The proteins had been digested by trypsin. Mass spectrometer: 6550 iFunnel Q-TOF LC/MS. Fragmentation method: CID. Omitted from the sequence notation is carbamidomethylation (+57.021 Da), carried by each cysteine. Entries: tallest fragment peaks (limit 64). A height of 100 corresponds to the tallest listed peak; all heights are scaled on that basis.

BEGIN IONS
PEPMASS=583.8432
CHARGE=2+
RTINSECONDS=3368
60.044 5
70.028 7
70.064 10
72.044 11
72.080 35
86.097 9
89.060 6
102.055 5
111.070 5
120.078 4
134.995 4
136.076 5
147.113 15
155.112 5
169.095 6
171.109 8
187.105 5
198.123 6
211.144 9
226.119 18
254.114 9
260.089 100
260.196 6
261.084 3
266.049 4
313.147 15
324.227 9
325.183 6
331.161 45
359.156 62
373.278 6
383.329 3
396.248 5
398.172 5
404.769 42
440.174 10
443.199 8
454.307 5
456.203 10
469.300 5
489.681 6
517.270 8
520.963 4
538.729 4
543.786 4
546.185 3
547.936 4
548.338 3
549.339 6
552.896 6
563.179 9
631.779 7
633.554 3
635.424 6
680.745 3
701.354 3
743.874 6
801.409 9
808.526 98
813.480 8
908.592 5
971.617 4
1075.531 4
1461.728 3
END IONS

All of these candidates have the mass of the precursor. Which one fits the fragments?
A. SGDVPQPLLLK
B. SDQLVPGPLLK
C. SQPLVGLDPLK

Result: A, SGDVPQPLLLK. Matched b and y ions by option: 9 for A, 3 for B and 3 for C.

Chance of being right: 99%
Fragment matches: 147.113 y1, 260.196 y2, 373.278 y3, 808.526 y7, 404.769 y7++, 454.307 y8++, 260.089 b3, 359.156 b4, 456.203 b5, 396.248 y7-NH3++, 60.044 a1, 331.161 a4, 198.123 int. PQ-CO, 211.144 int. PL, 226.119 int. PQ, 324.227 int. PLL, 549.339 int. PQPLL, 70.064 Imm-P, 72.080 Imm-V, 86.097 Imm-L/I